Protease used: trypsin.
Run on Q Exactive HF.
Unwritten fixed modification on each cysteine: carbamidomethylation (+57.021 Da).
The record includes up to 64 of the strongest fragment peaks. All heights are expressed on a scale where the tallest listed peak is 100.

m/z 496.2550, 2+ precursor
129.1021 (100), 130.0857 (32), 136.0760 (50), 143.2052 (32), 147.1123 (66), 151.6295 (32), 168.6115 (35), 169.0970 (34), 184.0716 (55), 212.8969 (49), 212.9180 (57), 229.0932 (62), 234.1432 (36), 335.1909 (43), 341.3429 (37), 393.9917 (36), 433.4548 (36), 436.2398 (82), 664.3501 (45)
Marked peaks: 129.10 y1-H2O | 436.24 y4 | 147.11 y1 | 229.09 b2 | 664.35 y6 | 335.19 y3 | 234.14 y2 | 130.09 y1-NH3
Peptide: NNVEVTTSK (very high)
Chemical formula: C40H70N12O17; Calculated monoisotopic mass: 990.4982 Da; Cleavages seen: 6 of 8; Observed mass: 990.495 Da; Order not shown by the fragments: E4-V5